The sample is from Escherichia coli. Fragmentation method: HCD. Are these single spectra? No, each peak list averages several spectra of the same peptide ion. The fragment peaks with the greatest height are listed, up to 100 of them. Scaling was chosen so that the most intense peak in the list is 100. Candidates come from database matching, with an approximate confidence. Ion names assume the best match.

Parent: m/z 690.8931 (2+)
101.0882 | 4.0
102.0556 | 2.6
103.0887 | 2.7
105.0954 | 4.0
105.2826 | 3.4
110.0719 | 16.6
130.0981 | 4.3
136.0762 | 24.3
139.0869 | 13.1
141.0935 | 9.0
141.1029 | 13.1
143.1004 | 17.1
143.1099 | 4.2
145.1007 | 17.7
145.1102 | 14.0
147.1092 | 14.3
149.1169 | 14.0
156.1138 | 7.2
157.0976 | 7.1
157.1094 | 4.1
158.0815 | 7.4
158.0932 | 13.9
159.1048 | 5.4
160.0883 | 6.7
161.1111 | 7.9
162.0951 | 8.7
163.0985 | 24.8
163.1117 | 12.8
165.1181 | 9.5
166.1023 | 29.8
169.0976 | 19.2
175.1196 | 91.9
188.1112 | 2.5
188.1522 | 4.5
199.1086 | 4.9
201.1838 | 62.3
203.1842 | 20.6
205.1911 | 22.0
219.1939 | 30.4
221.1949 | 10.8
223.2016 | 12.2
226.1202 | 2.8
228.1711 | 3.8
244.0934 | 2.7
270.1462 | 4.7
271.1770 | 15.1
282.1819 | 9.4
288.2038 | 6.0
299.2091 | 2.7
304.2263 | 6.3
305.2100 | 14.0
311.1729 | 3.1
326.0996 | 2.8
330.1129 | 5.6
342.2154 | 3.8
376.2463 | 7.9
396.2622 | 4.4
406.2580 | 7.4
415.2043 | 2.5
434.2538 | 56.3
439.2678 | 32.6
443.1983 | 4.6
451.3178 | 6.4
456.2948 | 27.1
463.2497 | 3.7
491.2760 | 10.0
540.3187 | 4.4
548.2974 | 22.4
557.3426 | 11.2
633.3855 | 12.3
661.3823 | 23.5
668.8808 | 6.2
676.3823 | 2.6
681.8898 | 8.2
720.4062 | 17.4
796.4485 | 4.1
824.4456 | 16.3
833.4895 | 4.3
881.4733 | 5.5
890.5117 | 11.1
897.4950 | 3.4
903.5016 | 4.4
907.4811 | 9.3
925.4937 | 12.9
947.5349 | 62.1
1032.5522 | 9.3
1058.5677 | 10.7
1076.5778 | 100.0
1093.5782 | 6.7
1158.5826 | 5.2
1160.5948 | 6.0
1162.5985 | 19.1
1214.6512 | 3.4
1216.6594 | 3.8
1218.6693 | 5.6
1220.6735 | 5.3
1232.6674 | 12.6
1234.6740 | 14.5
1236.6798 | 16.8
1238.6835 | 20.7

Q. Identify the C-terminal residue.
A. That is arginine (R).

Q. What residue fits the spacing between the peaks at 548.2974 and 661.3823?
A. The step is 113.0849; leucine or isoleucine (L/I) has residue mass 113.0841 and matches it.

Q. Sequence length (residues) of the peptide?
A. Residue count: 10.

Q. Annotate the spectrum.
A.
m/z 175.1196: y1
m/z 288.2038: y2
m/z 456.2948: y4
m/z 557.3426: y5
m/z 720.4062: y6
m/z 833.4895: y7
m/z 890.5117: y8
m/z 947.5349: y9
m/z 434.2538: b1
m/z 491.2760: b2
m/z 548.2974: b3
m/z 661.3823: b4
m/z 824.4456: b5
m/z 925.4937: b6
m/z 1093.5782: b8
m/z 157.1094: y1-H2O
m/z 158.0932: y1-NH3
m/z 271.1770: y2-NH3
m/z 342.2154: y3-NH3
m/z 439.2678: y4-NH3
m/z 540.3187: y5-NH3
m/z 907.4811: b6-H2O
m/z 406.2580: a1
m/z 633.3855: a4
m/z 796.4485: a5
m/z 897.4950: a6
m/z 681.8898: precursor-H2O++
m/z 270.1462: TPA internal
m/z 282.1819: PAL internal
m/z 102.0556: imm E
m/z 136.0762: imm Y
m/z 305.2100: tag ion

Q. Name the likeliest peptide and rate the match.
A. (itraq8)-EGGIYTPALR 99%

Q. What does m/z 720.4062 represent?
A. Peak at m/z 720.4062, assigned y6: the last 6 residues (YTPALR), charge 1+.